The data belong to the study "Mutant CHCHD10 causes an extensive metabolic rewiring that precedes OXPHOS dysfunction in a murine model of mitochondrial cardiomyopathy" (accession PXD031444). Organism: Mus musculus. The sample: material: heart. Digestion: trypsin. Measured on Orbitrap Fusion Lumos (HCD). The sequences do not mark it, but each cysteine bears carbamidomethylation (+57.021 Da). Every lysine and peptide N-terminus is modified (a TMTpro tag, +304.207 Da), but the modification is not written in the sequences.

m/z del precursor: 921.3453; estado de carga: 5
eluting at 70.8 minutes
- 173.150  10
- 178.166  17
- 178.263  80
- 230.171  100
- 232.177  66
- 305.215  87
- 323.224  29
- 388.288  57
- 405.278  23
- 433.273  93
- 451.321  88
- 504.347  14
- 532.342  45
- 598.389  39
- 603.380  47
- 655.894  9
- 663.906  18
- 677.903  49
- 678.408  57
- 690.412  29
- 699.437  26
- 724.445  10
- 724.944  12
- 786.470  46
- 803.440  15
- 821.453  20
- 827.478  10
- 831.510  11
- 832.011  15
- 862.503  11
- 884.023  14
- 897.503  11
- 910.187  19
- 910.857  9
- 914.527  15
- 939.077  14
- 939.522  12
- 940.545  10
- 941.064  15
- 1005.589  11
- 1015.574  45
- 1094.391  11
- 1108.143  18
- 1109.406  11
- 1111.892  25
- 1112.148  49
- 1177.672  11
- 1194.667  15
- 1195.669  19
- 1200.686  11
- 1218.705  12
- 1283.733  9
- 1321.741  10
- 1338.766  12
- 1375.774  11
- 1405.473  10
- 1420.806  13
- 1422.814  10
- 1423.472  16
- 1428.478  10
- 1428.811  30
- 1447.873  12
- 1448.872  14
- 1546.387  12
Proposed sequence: QVASMTKPTTIIEKNGDTITIKTQSTFK - 99%
Modified residues: only the fixed ones; Calculated mass: 4601.6785 Da; Error: +2.5 ppm; Explained intensity: 51%; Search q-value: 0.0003; Protein's organism: Mus musculus; Observed mass: 4601.690 Da; Stretches of unproven order: T6-K7, P8-T10, I12-I19, T20-I21
Assignments: {"y1": 451.321, "y2": 598.389, "y3": 699.437, "y4": 786.470, "y5": 914.527, "y6": 1015.574, "y7": 1447.873, "y7++": 724.445, "y9++": 831.510, "b1": 433.273, "b2": 532.342, "b3": 603.380, "b4": 690.412, "b5": 821.453, "b7++": 677.903, "b10++": 827.478, "b11++": 884.023, "y5-NH3": 897.503, "b5-H2O": 803.440, "a1": 405.278, "a2": 504.347, "cleaved tag": 305.215, "b7++ 13C": 678.408, "y7++ 13C": 724.944, "y9++ 13C": 832.011, "y7 13C": 1448.872}